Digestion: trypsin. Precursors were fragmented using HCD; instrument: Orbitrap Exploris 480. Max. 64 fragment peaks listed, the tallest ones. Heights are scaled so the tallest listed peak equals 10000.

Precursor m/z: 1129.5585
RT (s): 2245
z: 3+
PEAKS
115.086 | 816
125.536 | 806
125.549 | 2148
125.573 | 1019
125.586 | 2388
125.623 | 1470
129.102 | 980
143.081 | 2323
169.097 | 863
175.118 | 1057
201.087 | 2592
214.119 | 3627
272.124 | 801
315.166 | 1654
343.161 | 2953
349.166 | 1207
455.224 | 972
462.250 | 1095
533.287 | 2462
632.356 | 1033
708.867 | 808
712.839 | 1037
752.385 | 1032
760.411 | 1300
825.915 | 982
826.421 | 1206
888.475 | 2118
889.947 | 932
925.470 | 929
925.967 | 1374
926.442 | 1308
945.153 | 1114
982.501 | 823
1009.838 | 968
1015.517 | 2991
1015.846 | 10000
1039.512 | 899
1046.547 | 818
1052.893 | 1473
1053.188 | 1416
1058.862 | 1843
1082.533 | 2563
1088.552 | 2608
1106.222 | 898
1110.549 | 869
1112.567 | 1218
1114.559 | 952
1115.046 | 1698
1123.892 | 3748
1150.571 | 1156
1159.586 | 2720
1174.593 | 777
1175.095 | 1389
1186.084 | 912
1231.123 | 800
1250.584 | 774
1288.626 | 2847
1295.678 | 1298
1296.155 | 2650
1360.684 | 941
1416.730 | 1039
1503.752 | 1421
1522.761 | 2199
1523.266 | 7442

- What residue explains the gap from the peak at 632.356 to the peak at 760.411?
  gap=128.055; residue=glutamine (Q); residue mass=128.059

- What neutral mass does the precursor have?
  The m/z less the proton mass (1.00728), all multiplied by 3, is 3385.654 Da.

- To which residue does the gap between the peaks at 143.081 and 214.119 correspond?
  The gap equals 71.038 and corresponds to alanine (A), which has a residue mass of 71.037.

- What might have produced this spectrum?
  {"AAAEPDNKELQEQLAQFSKEAAEQQVALC[Propionamide]R": "90%"}

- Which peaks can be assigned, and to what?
  115.086 = a2; 143.081 = b2; 175.118 = y1; 201.087 = internal AE; 214.119 = b3; 272.124 = internal AAE; 315.166 = a4; 343.161 = b4; 349.166 = y2; 455.224 = internal PDNK; 462.250 = y3; 533.287 = y4; 632.356 = y5; 708.867 = y12(2+); 712.839 = b13(2+); 752.385 = y13(2+); 760.411 = y6; 825.915 = y14(2+); 826.421 = y14(2+) isotope; 888.475 = y7; 889.947 = y15(2+); 925.470 = y16(2+); 925.967 = y16(2+) isotope; 1039.512 = b10; 1088.552 = y9; 1110.549 = y19(2+); 1114.559 = b20(2+); 1123.892 = p-NH3(3+); 1159.586 = y10; 1174.593 = y20(2+); 1175.095 = y20(2+) isotope; 1231.123 = y21(2+); 1288.626 = y11; 1416.730 = y12; 1503.752 = y13; 1522.761 = y26(2+); 1523.266 = y26(2+) isotope

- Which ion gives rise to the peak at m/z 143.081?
  At m/z 143.081 the ion is b2, which denotes the first 2 residues (AA), charge 1+.

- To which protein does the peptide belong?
  Tetratricopeptide repeat protein (Amuc_1443, B2UKZ2), residues 303 to 332.

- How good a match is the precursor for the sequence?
  With a calculated m/z of 1129.5597, the error comes to -1.1 ppm.